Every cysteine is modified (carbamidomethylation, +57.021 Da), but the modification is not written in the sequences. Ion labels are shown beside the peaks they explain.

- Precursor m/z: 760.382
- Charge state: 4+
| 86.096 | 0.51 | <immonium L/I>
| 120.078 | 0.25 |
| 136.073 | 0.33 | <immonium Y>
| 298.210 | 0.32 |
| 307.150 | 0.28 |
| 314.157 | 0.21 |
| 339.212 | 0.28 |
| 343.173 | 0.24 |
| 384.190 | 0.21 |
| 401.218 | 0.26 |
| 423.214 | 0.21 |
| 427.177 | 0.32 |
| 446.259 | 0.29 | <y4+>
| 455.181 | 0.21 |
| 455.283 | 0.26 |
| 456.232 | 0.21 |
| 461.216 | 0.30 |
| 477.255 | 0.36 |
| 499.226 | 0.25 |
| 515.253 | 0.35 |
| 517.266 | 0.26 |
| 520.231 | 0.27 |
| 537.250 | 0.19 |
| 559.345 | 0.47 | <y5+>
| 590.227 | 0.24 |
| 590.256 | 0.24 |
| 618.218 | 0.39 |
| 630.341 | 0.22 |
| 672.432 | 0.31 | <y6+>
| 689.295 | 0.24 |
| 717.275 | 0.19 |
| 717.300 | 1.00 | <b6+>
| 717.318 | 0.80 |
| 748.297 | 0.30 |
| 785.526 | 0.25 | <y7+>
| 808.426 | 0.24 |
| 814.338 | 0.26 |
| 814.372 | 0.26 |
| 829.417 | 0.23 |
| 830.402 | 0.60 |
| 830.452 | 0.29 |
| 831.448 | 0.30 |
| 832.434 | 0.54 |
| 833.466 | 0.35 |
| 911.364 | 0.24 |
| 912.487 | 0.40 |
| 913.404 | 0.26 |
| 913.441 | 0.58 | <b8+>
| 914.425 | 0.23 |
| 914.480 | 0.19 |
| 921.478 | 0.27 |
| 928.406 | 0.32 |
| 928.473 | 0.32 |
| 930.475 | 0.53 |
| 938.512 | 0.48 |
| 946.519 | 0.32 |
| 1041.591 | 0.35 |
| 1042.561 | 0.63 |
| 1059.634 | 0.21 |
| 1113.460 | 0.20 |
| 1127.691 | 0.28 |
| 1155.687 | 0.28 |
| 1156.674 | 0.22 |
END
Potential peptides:
* MADHYVPVPGGPNNNNYANVELILDIAK [about even, 60%]
Neutral mass: 3037.499 Da

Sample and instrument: This one is from Homo sapiens. Tryptic peptides from 4 µg cell lysate, injected onto 2 m monolithic silica C18 capillary column (100 µm i.d.), 8 h gradient at 500 nL/min, TripleTOF 5600. Recorded for this sample: material: induced pluripotent stem cells; strain: 32R1-P32. Digested with trypsin. The measurements were made on TripleTOF 5600.